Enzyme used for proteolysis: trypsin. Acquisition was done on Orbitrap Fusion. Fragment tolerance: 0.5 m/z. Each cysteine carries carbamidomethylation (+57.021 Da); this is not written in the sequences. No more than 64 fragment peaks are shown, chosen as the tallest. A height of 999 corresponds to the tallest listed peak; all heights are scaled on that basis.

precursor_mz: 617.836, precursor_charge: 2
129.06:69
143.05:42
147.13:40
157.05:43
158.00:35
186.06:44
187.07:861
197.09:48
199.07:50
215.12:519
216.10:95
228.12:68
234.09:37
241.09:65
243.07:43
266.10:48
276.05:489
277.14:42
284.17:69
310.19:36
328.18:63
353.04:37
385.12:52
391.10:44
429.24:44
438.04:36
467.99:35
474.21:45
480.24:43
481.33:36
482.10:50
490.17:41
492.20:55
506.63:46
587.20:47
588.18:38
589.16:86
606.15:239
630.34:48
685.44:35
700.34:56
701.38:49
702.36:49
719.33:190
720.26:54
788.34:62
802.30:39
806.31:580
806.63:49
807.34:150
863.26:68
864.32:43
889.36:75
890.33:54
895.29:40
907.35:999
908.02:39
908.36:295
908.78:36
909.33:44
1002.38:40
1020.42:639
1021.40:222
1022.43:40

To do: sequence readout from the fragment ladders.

Precursor at m/z 617.836 and 2+, hence neutral mass 1233.657 Da.

y series read C-terminus first; origin at water plus a proton (19.018):
y2 276.05: +257.03 = tentatively A + W, or C(+57.02) + P, or E + K/Q, or R + T, order unknown
y3 391.10: +115.05 = D
y4 492.20: +101.10 = T
y5 606.15: +113.95 = N
y6 719.33: +113.18 = L/I
y7 806.31: +86.98 = S
y8 907.35: +101.04 = T
y9 1020.42: +113.07 = L/I
End of the y ladder to MH+: 214.24 = tentatively D + V, or L/I + T, order unknown

Take a proton (1.007) as the start and read the b series from the N-terminus:
b2 215.12: +214.11 = tentatively D + V, or L/I + T, order unknown
b3 328.18: +113.06 = L/I
b4 429.24: +101.06 = T

Sequence with mass gaps: {214.11}LTSLNTD{257.03}. I and L are not distinguished.

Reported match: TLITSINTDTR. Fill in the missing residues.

The gap of 214.11 is TL, calculated 214.132.
The gap of 257.03 is TR, calculated 257.149.
Calculated mass 1233.656 Da; observed 1233.657 Da.

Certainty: near certain, 99%
Assignments: y1-18 157.05, a2 187.07, b2-18 197.09, b2 215.12, y2 276.05, b3-18 310.19, b3 328.18, y3 391.10, b4 429.24, y4-18 474.21, y4 492.20, y5-17 589.16, y5 606.15, y6 719.33, y6+i 720.26, y7-18 788.34, y7 806.31, y8-18 889.36, y8 907.35, y9-18 1002.38, y9 1020.42, y9+i 1021.40